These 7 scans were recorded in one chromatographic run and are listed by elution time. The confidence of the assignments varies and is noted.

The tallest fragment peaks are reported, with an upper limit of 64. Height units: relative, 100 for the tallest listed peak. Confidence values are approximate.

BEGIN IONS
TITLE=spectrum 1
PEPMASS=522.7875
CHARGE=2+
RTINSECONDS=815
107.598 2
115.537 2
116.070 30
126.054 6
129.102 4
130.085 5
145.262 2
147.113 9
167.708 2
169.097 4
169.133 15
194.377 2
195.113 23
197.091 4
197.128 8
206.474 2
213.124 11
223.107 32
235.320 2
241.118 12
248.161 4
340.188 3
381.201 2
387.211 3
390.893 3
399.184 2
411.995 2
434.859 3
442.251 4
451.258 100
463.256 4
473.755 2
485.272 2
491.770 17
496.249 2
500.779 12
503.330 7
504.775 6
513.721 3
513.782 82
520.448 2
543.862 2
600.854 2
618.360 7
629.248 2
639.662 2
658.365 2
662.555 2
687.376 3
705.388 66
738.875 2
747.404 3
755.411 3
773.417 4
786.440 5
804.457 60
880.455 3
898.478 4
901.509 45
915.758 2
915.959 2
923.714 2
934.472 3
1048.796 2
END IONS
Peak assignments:
  147.113 y1 +K
  248.161 y2 +T
  503.330 y4 +RV
  618.360 y5 +D
  705.388 y6 +S
  804.457 y7 +V
  901.509 y8 +P
  451.258 y8(2+)
  241.118 b2 +[+42.0106]-TP
  340.188 b3 +V
  129.102 y1-18
  130.085 y1-17
  687.376 y6-18
  786.440 y7-18
  442.251 y8-18(2+)
  223.107 b2-18
  880.455 b8-18
  116.070 a1
  213.124 a2
  513.782 prec-18(2+)
  169.133 internal-PV-28
  197.128 internal-PV
  399.184 internal-PVSD
Best match: [+42.0106]-TPVSDRVTK
Estimated probability: 0.99
Formula: C44H77N13O16
Error: -0.6 ppm
Matched intensity: 77%
Observed mass: 1043.560 Da

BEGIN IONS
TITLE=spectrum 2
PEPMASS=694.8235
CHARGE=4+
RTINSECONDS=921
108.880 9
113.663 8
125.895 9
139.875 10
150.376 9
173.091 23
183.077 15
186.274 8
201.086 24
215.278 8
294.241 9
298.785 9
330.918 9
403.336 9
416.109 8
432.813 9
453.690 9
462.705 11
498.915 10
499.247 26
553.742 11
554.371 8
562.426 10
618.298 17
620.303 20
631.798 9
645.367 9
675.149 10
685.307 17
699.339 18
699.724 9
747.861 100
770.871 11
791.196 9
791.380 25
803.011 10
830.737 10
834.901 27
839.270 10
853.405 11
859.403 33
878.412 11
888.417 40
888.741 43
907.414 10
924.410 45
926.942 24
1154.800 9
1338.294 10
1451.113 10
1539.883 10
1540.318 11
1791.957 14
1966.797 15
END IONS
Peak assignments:
  620.303 y10(2+)
  699.339 y12(2+) +AS
  747.861 y13(2+) +P
  498.915 y13(3+)
  791.380 y14(2+) +S
  834.901 y15(2+) +S
  878.412 y16(2+) +S
  926.942 y17(2+) +P
  618.298 y17(3+)
  859.403 y23(3+)
  888.417 y24(3+) +S
  201.086 b2 +[+42.0106]-AS
  924.410 b8
  462.705 b8(2+)
  499.247 y8-17(2+)
  183.077 b2-18
  173.091 a2
Best match: [+42.0106]-ASSSYRETPSSSPASPQETRQHESK
Estimated probability: 0.90
Formula: C113H178N36O46
Error: -1.7 ppm
Matched intensity: 54%
Observed mass: 2775.265 Da

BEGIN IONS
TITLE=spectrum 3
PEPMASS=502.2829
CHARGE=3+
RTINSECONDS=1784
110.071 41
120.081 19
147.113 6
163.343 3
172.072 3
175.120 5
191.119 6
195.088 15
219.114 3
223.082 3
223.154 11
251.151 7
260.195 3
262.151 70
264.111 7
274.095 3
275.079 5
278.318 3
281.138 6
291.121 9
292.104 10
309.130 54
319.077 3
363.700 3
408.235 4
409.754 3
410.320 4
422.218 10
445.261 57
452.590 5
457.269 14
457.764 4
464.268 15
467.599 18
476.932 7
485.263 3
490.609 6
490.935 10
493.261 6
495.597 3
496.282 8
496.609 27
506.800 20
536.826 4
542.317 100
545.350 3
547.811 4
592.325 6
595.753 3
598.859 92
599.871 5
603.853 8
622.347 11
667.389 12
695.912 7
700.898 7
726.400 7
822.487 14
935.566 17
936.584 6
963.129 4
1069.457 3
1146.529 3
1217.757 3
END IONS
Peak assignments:
  175.120 y1 +R
  262.151 y2 +S
  457.269 y8(2+)
  506.800 y9(2+) +V
  542.317 y10(2+) +A
  598.859 y11(2+) +L
  667.389 y12(2+) +H
  445.261 y12(3+)
  695.912 y13(2+) +G
  464.268 y13(3+)
  172.072 b2 +NG
  309.130 b3 +H
  422.218 b4 +L
  493.261 b5 +A
  592.325 b6 +V
  622.347 b12(2+)
  726.400 y6-17
  363.700 y6-17(2+)
  291.121 b3-18
  292.104 b3-17
  281.138 a3
  496.282 prec-18(3+)
  496.609 prec-17(3+)
  195.088 internal-GH
  223.154 internal-HL-28
  251.151 internal-HL
  110.071 H immonium
Best match: NGHLAVVAPRLN[+0.9840]SR
Estimated probability: 0.99
Formula: C64H109N23O19
Error: -0.1 ppm
Matched intensity: 74%
Observed mass: 1503.827 Da

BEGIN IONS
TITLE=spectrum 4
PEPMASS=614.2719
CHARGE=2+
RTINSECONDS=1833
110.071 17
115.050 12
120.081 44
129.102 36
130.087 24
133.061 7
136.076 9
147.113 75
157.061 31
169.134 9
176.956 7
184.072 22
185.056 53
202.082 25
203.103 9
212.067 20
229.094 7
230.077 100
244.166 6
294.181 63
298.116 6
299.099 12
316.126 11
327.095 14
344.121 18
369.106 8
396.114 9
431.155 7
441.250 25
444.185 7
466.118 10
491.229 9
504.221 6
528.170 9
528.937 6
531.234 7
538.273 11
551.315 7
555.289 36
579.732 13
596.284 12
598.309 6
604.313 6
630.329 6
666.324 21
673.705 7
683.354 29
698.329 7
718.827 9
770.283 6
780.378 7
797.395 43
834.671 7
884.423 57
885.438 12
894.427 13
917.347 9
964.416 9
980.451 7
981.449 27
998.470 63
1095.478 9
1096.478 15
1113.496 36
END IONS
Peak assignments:
  147.113 y1 +K
  294.181 y2 +F
  441.250 y3 +F
  555.289 y4 +N
  683.354 y5 +Q
  797.395 y6 +N
  884.423 y7 +S
  998.470 y8 +N
  1113.496 y9 +N[+0.9840]
  230.077 b2 +NN[+0.9840]
  344.121 b3 +N
  431.155 b4 +S
  129.102 y1-18
  130.087 y1-17
  538.273 y4-17
  666.324 y5-17
  980.451 y8-18
  981.449 y8-17
  491.229 y8-17(2+)
  1095.478 y9-18
  1096.478 y9-17
  212.067 b2-18
  327.095 b3-17
  528.170 b5-17
  917.347 b8-17
  202.082 a2
  316.126 a3
  444.185 internal-NSNQ
  504.221 internal-NQNF
  120.081 F immonium
Best match: NN[+0.9840]NSNQNFFK
Estimated probability: 0.65
Other contenders: N[+0.9840]NNSNQNFFK - 0.35
The doubt is over which residue is modified.
Observed mass: 1226.529 Da

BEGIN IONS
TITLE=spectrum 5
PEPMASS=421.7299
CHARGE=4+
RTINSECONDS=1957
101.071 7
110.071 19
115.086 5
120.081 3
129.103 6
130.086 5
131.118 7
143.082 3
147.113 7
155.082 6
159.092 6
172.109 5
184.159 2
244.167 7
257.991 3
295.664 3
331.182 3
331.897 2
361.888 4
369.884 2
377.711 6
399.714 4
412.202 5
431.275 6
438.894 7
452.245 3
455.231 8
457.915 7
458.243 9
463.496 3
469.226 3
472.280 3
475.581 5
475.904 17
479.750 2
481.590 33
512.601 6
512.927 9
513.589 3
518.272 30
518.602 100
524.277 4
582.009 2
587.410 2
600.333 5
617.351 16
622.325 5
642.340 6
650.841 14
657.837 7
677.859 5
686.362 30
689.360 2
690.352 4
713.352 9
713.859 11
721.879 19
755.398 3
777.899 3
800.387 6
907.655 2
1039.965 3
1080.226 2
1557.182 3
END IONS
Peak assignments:
  147.113 y1 +K
  431.275 y3 +RQ
  617.351 y4 +W
  377.711 y5(2+) +H
  479.750 y7(2+) +GF
  650.841 y9(2+) +WR
  686.362 y10(2+) +A
  457.915 y10(3+)
  721.879 y11(2+) +A
  481.590 y11(3+)
  524.277 y12(3+) +Q
  129.103 y1-18
  130.086 y1-17
  600.333 y4-17
  642.340 y9-17(2+)
  677.859 y10-17(2+)
  101.071 Q immonium
  110.071 H immonium
  120.081 F immonium
  159.092 W immonium
Best match: IQAAWRGFHWRQK
Estimated probability: 0.99
Formula: C79H114N26O16
Error: -0.1 ppm
Matched intensity: 39%
Observed mass: 1682.890 Da

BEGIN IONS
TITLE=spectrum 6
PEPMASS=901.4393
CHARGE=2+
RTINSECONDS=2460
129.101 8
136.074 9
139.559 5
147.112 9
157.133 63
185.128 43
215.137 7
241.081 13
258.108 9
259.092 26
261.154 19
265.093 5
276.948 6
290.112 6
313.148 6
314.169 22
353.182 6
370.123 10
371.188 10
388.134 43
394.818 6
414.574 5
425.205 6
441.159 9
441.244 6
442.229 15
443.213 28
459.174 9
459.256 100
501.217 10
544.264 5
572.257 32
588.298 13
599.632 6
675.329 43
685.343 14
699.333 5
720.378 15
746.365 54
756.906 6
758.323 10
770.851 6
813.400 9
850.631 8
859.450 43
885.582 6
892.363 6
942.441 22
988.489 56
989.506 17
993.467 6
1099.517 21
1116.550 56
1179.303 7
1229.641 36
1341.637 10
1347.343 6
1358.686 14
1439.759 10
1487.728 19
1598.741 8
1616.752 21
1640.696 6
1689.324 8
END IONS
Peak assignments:
  147.112 y1 +K
  261.154 y2 +N
  459.256 y4 +PT
  588.298 y5 +E
  675.329 y6 +S
  746.365 y7 +A
  859.450 y8 +I
  988.489 y9 +E
  1116.550 y10 +Q
  1229.641 y11 +L
  1358.686 y12 +E
  1487.728 y13 +E
  1616.752 y14 +E
  185.128 b2 +AI
  314.169 b3 +E
  443.213 b4 +E
  572.257 b5 +E
  685.343 b6 +L
  813.400 b7 +Q
  942.441 b8 +E
  129.101 y1-18
  441.244 y4-18
  442.229 y4-17
  1099.517 y10-17
  1341.637 y12-17
  1598.741 y14-18
  425.205 b4-18
  157.133 a2
  544.264 a5
  241.081 internal-EE-18
  258.108 internal-QE
  259.092 internal-EE
  313.148 internal-PTN
  370.123 internal-EEE-18
  388.134 internal-EEE
  501.217 internal-IEEE
Best match: AIEEELQEIASEPTNK isolated at M+1
Estimated probability: 0.90
Formula: C76H125N19O31
Matched intensity: 81%
Observed mass: 1800.864 Da (M+1 peak)

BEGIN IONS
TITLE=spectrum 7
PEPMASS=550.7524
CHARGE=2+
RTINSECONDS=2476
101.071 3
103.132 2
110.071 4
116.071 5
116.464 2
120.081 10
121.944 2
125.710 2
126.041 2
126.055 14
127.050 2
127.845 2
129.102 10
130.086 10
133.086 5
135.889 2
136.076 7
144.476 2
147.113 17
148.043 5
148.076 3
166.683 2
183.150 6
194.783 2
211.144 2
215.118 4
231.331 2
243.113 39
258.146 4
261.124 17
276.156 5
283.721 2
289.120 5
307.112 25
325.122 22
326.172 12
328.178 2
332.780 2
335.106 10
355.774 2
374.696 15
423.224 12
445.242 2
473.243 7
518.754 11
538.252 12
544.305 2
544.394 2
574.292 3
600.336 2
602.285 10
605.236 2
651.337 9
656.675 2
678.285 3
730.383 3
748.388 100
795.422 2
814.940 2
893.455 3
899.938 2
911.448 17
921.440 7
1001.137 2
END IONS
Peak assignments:
  147.113 y1 +K
  276.156 y2 +E
  423.224 y3 +F
  538.252 y4 +D
  651.337 y5 +I
  326.172 y5(2+)
  748.388 y6 +P
  374.696 y6(2+)
  911.448 y7 +Y
  678.285 b5
  129.102 y1-18
  130.086 y1-17
  258.146 y2-18
  730.383 y6-18
  289.120 b2-64
  335.106 b2-18
  325.122 a2
  518.754 prec-64(2+)
  183.150 internal-PI-28
  211.144 internal-PI
  261.124 internal-YP
  473.243 internal-PIDF
  602.285 internal-PIDFE
  120.081 F immonium
  136.076 Y immonium
Best match: [+42.0106]-M[+15.9949]YPIDFEK
Estimated probability: 0.99
Formula: C51H73N9O16S
Error: +0.6 ppm
Matched intensity: 66%
Observed mass: 1099.490 Da

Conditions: Sample species: Homo sapiens. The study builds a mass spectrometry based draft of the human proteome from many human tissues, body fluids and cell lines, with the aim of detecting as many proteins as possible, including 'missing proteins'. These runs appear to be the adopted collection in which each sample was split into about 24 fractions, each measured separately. Proteolysis: trypsin. Method used for fragmentation: HCD.